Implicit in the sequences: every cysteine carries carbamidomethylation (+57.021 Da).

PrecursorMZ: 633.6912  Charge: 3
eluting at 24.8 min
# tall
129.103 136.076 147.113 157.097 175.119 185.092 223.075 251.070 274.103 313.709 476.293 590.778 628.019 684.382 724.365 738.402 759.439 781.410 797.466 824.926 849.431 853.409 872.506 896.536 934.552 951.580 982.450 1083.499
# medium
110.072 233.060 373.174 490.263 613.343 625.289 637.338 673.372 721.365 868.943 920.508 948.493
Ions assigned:
628.019 precursor-NH3+++
175.119 y(1)
136.076 Imm-Y
934.552 y(8)-NH3
849.431 b(8)
313.709 y(5)++
951.580 y(8)
476.293 y(8)++
721.365 b(7)
637.338 b(12)++
948.493 b(9)
Candidate sequences:
1. RVGGSTYQVPVEVRPVR: very likely
Precursor mass error: +1.7 ppm | Matched intensity: 23% | Cleavages seen: 5 of 16 | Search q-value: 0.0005 | Observed mass: 1898.052 Da

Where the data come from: Proteins were proteolysed with trypsin. Measured on Orbitrap Fusion Lumos (HCD).